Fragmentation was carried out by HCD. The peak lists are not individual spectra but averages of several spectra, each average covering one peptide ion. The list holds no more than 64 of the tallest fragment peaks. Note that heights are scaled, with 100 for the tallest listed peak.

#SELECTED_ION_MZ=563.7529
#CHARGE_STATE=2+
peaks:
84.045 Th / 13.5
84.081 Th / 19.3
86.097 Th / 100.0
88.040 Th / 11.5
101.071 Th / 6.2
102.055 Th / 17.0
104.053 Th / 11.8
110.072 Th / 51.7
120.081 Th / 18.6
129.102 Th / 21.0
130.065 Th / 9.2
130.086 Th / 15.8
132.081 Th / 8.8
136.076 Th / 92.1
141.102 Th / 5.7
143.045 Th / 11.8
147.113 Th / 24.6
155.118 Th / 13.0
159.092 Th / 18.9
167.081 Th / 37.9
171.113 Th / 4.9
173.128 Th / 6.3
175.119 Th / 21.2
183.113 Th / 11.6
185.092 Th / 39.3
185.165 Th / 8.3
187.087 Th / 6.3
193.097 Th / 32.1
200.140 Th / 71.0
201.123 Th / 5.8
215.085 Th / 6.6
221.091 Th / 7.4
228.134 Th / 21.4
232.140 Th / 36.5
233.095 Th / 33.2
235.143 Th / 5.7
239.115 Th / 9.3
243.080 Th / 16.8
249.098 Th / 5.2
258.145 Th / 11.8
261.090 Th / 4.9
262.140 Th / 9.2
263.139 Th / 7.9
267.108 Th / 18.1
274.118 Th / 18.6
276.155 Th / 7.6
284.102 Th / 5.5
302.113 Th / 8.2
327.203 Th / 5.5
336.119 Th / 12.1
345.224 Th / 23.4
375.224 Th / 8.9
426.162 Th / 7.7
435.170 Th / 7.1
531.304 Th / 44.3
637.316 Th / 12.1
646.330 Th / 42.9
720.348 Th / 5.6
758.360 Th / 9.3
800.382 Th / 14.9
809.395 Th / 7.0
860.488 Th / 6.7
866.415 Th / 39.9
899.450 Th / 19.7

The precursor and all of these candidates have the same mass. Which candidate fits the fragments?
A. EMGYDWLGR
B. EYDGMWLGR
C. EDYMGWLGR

It's A: EMGYDWLGR.

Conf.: 99%
Interpreted peaks: 175.119 y(1); 232.140 y(2); 345.224 y(3); 531.304 y(4); 646.330 y(5); 809.395 y(6); 866.415 y(7); 261.090 b(2); 243.080 b(2)-18; 102.055 a(1); 233.095 a(2); 171.113 internal-LG; 193.097 internal-GY-28; 221.091 internal-GY; 274.118 internal-DW-28; 302.113 internal-DW; 336.119 internal-GYD; 84.045 imm E-18; 86.097 imm L/I; 88.040 imm D; 104.053 imm M; 136.076 imm Y; 159.092 imm W